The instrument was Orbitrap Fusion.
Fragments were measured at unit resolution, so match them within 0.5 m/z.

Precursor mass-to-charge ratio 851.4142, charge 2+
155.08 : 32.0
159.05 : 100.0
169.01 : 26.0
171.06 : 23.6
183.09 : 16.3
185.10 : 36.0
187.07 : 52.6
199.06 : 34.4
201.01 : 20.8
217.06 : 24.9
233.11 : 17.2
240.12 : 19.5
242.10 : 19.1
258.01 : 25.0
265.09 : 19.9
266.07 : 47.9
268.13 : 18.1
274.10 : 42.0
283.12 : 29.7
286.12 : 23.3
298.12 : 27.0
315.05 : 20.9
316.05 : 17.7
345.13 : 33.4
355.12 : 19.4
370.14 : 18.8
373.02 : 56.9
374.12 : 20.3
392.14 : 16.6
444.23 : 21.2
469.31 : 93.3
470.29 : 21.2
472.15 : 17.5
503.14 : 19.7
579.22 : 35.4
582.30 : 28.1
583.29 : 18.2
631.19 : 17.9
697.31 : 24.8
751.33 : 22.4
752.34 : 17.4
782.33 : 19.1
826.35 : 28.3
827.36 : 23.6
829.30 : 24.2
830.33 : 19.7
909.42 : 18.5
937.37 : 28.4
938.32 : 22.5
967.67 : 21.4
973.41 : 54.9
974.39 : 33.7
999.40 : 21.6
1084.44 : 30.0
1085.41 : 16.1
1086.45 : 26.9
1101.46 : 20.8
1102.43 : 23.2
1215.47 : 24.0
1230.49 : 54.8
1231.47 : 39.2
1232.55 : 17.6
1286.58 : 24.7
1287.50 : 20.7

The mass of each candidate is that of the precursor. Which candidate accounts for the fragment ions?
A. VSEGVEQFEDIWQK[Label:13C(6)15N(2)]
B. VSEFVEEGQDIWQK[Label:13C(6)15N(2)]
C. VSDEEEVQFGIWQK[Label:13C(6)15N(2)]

Best fit: A
In terms of matched b and y ions, the counts are 13 for A, 7 for B and 5 for C.

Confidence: 99%
Annotation: 155.08 = y1, 283.12 = y2, 469.31 = y3, 582.30 = y4, 697.31 = y5, 826.35 = y6, 973.41 = y7, 1101.46 = y8, 1230.49 = y9, 187.07 = b2, 316.05 = b3, 373.02 = b4, 472.15 = b5, 265.09 = y2-H2O, 266.07 = y2-NH3, 1084.44 = y8-NH3, 169.01 = b2-H2O, 298.12 = b3-H2O, 355.12 = b4-H2O, 1102.43 = b10-H2O, 1215.47 = b11-H2O, 345.13 = a4, 444.23 = a5, 374.12 = b4 isotope, 470.29 = y3 isotope, 974.39 = y7 isotope, 1085.41 = y8-NH3 isotope, 1231.47 = y9 isotope